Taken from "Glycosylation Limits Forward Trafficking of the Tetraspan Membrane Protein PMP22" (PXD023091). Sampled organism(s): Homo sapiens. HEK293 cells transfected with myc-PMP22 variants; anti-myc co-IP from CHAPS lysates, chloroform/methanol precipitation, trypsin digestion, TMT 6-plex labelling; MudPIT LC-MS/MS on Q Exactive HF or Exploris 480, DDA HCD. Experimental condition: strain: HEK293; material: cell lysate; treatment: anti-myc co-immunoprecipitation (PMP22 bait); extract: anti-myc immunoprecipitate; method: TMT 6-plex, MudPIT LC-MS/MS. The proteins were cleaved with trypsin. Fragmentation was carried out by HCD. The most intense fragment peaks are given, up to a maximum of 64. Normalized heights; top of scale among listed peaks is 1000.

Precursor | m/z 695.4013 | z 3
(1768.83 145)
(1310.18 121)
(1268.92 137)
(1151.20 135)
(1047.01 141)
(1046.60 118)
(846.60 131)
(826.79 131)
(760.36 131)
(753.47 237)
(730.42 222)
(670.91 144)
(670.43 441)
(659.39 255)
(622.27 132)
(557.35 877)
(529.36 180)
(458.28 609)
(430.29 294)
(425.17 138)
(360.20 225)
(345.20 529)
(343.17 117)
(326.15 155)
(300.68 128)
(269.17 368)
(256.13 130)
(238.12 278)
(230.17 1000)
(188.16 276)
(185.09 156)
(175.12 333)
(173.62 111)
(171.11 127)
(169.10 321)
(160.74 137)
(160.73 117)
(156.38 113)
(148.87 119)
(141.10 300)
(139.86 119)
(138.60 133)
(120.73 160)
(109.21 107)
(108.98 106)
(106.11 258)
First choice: (+229.16)-DIVLTQSPASLAVSLGQR
Probability: 90%
Modifications: a TMT 6/10/11-plex tag on the N-terminus
Mass error: -0.9 ppm
Bond coverage: 8 of 17
Fragment matches:
- int(PA-CO), 141.10
- int(PA), 169.10
- int(AV), 171.11
- y_1, 175.12
- int(SP), 185.09
- intact tag, 230.17
- int(SPA-H2O), 238.12
- int(SPA), 256.13
- y_3-NH3, 343.17
- b_1, 345.20
- y_3, 360.20
- a_2, 430.29
- b_2, 458.28
- a_3, 529.36
- b_3, 557.35
- y_6, 659.39
- b_4, 670.43
- y_7, 730.42
- b_5-H2O, 753.47